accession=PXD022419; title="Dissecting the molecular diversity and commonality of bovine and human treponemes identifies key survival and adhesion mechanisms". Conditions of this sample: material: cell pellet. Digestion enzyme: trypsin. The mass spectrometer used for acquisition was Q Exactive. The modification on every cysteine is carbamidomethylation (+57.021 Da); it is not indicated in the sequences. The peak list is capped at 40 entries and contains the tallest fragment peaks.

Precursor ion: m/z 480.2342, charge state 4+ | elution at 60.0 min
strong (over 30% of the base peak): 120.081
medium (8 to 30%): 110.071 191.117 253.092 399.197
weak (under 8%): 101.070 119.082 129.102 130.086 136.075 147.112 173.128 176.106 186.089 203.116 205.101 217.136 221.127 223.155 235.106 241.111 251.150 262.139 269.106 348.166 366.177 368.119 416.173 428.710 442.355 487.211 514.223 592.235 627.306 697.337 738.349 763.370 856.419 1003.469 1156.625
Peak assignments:
| m/z | ion |
|---|---|
| 147.112 | y1 +K |
| 262.139 | y2 +D |
| 399.197 | y3 +H |
| 514.223 | y4 +D |
| 627.306 | y5 +I |
| 856.419 | y7 +TQ |
| 428.710 | y7 2+ |
| 487.211 | b4 |
| 129.102 | y1-H2O |
| 130.086 | y1-NH3 |
| 235.106 | b4-H2O 2+ |
| 191.117 | a2 |
| 223.155 | internal HL-CO |
| 241.111 | internal MH-CO |
| 251.150 | internal HL |
| 253.092 | internal DH |
| 269.106 | internal MH |
| 366.177 | internal HLD |
| 368.119 | internal DHD |
| 416.173 | internal FMH |
| 101.070 | immonium Q |
| 110.071 | immonium H |
| 120.081 | immonium F |
Best candidate: AFMHLDTVFTQIDHDK
Probability correct: 0.99
Alternatives: nothing close
PTMs: none; Formula: C86H128N22O26S; Calculated mass: 1916.9091 Da; Explained intensity: 83%; Bonds covered: 7 of 15; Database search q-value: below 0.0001; From protein: Arginine deiminase (arcA, A0AA87TEY8); Location: 268-283; Order not shown by the fragments: A1-H4, L5-F9, T10-Q11